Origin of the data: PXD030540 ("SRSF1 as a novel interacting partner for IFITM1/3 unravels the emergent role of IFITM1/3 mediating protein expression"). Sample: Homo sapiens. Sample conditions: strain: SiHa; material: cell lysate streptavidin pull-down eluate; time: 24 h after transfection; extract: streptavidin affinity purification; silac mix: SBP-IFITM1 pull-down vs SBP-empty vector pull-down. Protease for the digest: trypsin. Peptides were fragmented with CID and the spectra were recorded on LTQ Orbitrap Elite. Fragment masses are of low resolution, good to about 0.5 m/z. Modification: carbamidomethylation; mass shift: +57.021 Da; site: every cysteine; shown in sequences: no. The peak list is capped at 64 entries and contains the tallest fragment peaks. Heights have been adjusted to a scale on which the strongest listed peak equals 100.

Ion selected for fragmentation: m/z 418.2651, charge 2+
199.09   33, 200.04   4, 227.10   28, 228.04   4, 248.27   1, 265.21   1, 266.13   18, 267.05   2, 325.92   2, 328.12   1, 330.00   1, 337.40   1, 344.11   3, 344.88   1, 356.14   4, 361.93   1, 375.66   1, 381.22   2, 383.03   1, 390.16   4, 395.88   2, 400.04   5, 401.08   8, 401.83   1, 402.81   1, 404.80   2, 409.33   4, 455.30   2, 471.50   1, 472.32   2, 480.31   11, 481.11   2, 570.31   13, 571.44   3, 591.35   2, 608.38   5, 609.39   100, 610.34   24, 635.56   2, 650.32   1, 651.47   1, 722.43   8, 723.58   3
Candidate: ILEVDLK[+6.0201] (moderate, 70%) or LLEVDLK[+6.0201] (very weak, 25%)
Interpreted peaks (best match):
199.09   33 "a2", 200.04   4 "?", 227.10   28 "b2", 228.04   4 "?", 248.27   1 "?", 265.21   1 "?", 266.13   18 "y2", 267.05   2 "?", 325.92   2 "?", 328.12   1 "?", 330.00   1 "?", 337.40   1 "?", 344.11   3 "?", 344.88   1 "?", 356.14   4 "b3", 361.93   1 "?", 375.66   1 "?", 381.22   2 "?", 383.03   1 "?", 390.16   4 "?", 395.88   2 "?", 400.04   5 "?", 401.08   8 "?", 401.83   1 "?", 402.81   1 "?", 404.80   2 "?", 409.33   4 "prec-H2O^2+", 455.30   2 "?", 471.50   1 "?", 472.32   2 "?", 480.31   11 "y4", 481.11   2 "?", 570.31   13 "b5", 571.44   3 "b5 iso1", 591.35   2 "y5-H2O", 608.38   5 "?", 609.39   100 "y5", 610.34   24 "y5 iso1", 635.56   2 "?", 650.32   1 "?", 651.47   1 "?", 722.43   8 "y6", 723.58   3 "y6 iso1"